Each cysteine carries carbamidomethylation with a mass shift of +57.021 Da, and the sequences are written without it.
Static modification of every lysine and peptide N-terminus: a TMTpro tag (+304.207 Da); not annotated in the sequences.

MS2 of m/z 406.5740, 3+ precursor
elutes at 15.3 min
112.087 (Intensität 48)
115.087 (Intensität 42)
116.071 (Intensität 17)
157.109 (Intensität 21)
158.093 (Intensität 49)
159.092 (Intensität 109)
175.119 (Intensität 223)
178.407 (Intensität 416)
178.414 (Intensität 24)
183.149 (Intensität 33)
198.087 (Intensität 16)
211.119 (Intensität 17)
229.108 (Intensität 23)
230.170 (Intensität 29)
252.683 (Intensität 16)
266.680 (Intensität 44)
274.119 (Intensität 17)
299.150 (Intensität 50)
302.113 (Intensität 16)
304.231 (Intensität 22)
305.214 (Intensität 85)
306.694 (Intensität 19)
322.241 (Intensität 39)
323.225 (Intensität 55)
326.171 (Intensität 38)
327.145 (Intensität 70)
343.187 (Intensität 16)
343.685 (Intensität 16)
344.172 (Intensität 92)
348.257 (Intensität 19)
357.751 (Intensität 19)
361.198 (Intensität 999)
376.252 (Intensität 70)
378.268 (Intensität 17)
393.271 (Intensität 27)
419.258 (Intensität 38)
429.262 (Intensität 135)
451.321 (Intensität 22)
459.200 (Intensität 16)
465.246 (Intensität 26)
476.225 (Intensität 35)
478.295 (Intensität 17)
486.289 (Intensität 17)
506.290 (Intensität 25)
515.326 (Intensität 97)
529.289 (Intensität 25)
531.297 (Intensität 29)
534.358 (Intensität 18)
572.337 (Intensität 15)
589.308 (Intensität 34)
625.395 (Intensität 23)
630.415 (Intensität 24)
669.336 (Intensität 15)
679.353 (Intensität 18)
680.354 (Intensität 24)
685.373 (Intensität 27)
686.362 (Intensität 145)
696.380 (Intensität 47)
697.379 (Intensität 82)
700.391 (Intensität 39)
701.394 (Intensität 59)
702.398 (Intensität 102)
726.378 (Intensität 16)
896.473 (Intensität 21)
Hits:
1) ARPLDWR [0.99]
PTMs: only the fixed ones
Elemental formula: C49[13C]7H89N15[15N]2O13
Precursor error: +0.0 ppm
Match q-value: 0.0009
Taxon: Homo sapiens
Residues whose order the peaks leave open: none
Matched peaks: immonium R-NH3 112.087, y1-H2O 157.109, y1-NH3 158.093, immonium W 159.092, y1 175.119, b2++ 266.680, DW-CO internal 274.119, DW internal 302.113, tag ion 305.214, b3-NH3++ 306.694, PLD internal 326.171, y2-H2O 343.187, y5++ 343.685, y2-NH3 344.172, a1 348.257, y2 361.198, b1 376.252, b5++ 429.262, y3-NH3 459.200, y3 476.225, b2-NH3 515.326, y4 589.308, y5-NH3 669.336, y5 686.362

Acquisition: Sample organism: Homo sapiens. Recorded for this sample: strain: HCT116; material: cell lysate; extract: soluble fraction after 48-58 °C heat gradient; multiplexed treatments: water control, O-acetyl-ADP-ribose, ADP-ribose, nicotinamide, NAD, AMP (1 mM each). The proteins underwent trypsin digestion. Which instrument and fragmentation? Orbitrap Fusion Lumos and HCD.